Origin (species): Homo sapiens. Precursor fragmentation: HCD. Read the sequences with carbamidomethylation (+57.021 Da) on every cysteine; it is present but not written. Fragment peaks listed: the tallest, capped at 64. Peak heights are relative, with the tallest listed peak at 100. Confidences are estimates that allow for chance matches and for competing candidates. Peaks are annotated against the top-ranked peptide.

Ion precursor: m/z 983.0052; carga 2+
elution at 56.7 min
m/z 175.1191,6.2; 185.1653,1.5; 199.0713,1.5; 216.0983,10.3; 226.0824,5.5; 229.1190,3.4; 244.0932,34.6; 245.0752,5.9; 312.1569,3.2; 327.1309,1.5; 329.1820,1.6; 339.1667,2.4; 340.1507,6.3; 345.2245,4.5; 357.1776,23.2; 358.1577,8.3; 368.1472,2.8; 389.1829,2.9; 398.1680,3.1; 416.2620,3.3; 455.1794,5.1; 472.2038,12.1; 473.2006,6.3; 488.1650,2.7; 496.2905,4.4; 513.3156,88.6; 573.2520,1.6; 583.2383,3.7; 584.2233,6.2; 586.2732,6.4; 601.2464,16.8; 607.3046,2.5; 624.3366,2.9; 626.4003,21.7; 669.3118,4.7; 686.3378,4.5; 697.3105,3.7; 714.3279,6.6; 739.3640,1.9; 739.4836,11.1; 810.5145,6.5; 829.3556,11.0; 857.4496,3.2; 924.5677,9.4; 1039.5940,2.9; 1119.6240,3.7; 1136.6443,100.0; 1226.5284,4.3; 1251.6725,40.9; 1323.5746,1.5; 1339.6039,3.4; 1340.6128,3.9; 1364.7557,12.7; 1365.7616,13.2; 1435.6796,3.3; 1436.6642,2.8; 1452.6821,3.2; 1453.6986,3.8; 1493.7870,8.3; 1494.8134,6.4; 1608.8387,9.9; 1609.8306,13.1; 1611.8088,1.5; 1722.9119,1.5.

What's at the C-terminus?
Arginine, written R.

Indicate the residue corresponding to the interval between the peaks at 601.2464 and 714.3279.
Gap: 113.0815 | Match: leucine or isoleucine (L/I) | Residue mass: 113.0841

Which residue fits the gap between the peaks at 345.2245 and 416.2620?
Measured gap 71.0375 versus residue mass 71.0371: a match to alanine (A).

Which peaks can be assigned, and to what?
175.1191 is y1 +R | 345.2245 is y3 +GL | 416.2620 is y4 +A | 513.3156 is y5 +P | 626.4003 is y6 +L | 739.4836 is y7 +L | 810.5145 is y8 +A | 924.5677 is y9 +N | 1039.5940 is y10 +D | 1136.6443 is y11 +P | 1251.6725 is y12 +D | 1364.7557 is y13 +L | 1493.7870 is y14 +E | 1608.8387 is y15 +D | 244.0932 is b2 +NE | 357.1776 is b3 +L | 472.2038 is b4 +D | 601.2464 is b5 +E | 714.3279 is b6 +L | 829.3556 is b7 +D | 1226.5284 is b11 | 1339.6039 is b12 +L | 1452.6821 is b13 +L | 496.2905 is y5-NH3 | 1119.6240 is y11-NH3 | 226.0824 is b2-H2O | 339.1667 is b3-H2O | 340.1507 is b3-NH3 | 455.1794 is b4-NH3 | 583.2383 is b5-H2O | 584.2233 is b5-NH3 | 697.3105 is b6-NH3 | 216.0983 is a2 | 329.1820 is a3 | 573.2520 is a5 | 686.3378 is a6 | 229.1190 is int LD | 245.0752 is int DE | 327.1309 is int PDN | 398.1680 is int PDNA | 624.3366 is int PDNALL | 1340.6128 is b12 isotope | 1365.7616 is y13 isotope | 1609.8306 is y15 isotope

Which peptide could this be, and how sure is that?
NELDELDPDNALLPAGLR
Confidence: secure

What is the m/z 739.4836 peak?
The annotation at m/z 739.4836 is y7, which stands for the last 7 residues (LLPAGLR), charge 1+.

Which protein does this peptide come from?
Tropomodulin-1 (TMOD1, P28289), residues 32 to 49.

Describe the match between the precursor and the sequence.
The theoretical value, m/z 982.9998, yields a relative error of +5.5 ppm.